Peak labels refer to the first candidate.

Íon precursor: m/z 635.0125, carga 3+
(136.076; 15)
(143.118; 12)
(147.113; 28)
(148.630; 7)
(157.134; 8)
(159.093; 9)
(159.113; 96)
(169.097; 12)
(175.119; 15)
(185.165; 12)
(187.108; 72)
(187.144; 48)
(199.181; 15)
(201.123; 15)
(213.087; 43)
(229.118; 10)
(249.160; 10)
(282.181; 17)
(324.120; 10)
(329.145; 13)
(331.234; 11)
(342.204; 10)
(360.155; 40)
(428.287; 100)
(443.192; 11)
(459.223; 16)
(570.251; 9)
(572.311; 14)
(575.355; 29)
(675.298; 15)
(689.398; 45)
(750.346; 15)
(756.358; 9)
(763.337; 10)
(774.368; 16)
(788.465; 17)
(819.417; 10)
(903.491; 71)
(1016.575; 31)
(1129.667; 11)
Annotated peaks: y1 = 147.113; a2 = 159.113; b2-H2O = 169.097; b2 = 187.108; int(VE-CO) = 201.123; int(PD) = 213.087; int(VE) = 229.118; int(PAL) = 282.181; int(DVN) = 329.145; y3 = 331.234; int(LID) = 342.204; int(PDF) = 360.155; y4 = 428.287; int(PDFV) = 459.223; int(PDFVL) = 572.311; y5 = 575.355; b6 = 675.298; y6 = 689.398; b7-H2O = 756.358; b7 = 774.368; y7 = 788.465; y8 = 903.491; y9 = 1016.575; y10 = 1129.667
Suggested sequence: SVEPDFVLIDVNFPALK
Chance of being right: 0.99
Modifications: none
Elemental formula: C90H139N19O26
Calculated mass: 1902.0139 Da
Precursor error: +0.9 ppm
Bonds covered: 11 of 16
Source protein: Response regulator (MXAN_0732, Q1DEC5)
Position in protein: 47-63
Precursor neutral mass: 1902.016 Da
Residues whose order the peaks leave open: S1-V2, E3-F6, A15-L16

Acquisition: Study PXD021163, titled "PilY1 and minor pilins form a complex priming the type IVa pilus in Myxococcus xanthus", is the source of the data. The sample material stems from Myxococcus xanthus DK 1622. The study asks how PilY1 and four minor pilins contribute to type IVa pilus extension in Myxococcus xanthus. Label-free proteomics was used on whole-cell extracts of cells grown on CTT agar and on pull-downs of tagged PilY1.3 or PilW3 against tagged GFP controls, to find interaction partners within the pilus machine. Sample details: strain: DK1622 derivative. The enzyme used for digestion was trypsin. Acquired on Q Exactive.